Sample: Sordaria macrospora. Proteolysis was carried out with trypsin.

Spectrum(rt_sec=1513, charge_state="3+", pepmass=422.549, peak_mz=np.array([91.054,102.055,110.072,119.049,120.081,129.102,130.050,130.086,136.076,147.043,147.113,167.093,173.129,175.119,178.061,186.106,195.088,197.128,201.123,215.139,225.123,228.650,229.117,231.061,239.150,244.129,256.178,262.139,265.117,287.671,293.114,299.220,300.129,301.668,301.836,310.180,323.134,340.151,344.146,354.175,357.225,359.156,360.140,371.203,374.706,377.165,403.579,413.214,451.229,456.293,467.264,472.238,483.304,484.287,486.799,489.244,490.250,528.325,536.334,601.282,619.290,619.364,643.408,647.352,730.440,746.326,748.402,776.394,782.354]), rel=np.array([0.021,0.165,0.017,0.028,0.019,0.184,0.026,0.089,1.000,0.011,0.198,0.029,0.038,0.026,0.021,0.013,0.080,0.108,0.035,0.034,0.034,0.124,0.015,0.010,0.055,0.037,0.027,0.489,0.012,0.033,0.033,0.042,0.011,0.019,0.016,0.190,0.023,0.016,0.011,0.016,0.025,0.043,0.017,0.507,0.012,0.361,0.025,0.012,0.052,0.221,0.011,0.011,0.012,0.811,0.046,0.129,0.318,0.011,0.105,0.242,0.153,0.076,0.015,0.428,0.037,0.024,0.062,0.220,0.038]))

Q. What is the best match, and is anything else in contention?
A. VRDLYEIDDK
Match probability: 0.99

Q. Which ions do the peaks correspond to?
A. 102.06 is immonium E | 120.08 is b2-17^2 | 129.10 is y1-18 | 130.09 is y1-17 | 136.08 is immonium Y | 147.11 is y1 | 186.11 is b3^2 | 201.12 is internal DL-28 | 229.12 is internal DL | 231.06 is internal DD | 239.15 is b2-17 | 244.13 is y2-18 | 256.18 is b2 | 262.14 is y2 | 265.12 is internal YE-28 | 293.11 is internal YE | 344.15 is internal IDD | 354.18 is b3-17 | 359.16 is y3-18 | 360.14 is y3-17 | 371.20 is b3 | 377.17 is y3 | 456.29 is a4 | 467.26 is b4-17 | 472.24 is y4-18 | 484.29 is b4 | 490.25 is y4 | 601.28 is y5-18 | 619.29 is y5 | 647.35 is b5 | 748.40 is a6 | 776.39 is b6 | 782.35 is y6

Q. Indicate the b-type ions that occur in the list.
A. b2, b3, b4, b5 and b6.

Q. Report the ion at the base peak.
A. It is immonium Y at m/z 136.076: the immonium ion of tyrosine.

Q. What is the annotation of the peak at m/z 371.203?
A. The ion at m/z 371.203 is b3, corresponding to the first 3 residues (VRD), charge 1+.